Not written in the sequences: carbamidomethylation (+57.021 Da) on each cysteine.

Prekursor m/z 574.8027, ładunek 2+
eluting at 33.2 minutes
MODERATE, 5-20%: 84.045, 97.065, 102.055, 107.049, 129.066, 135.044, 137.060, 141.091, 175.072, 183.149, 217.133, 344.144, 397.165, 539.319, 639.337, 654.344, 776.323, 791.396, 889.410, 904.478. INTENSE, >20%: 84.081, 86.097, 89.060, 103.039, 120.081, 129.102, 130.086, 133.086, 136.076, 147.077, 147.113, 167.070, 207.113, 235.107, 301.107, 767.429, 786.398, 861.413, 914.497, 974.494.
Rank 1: AYFLDGSLLK and a sodium ion in place of a proton (+21.982 Da), position not fixed by the fragments (prob. 90%)
Matched peaks: 84.081 -> immonium K-NH3, 86.097 -> immonium L/I, 120.081 -> immonium F, 129.102 -> y1-H2O, 130.086 -> y1-NH3, 136.076 -> immonium Y, 147.113 -> y1, 207.113 -> a2, 235.107 -> b2, 654.344 -> y6, 767.429 -> y7, 776.323 -> b7, 861.413 -> a8, 889.410 -> b8, 914.497 -> y8

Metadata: Digestion: trypsin. Instrument: Q Exactive HF, HCD.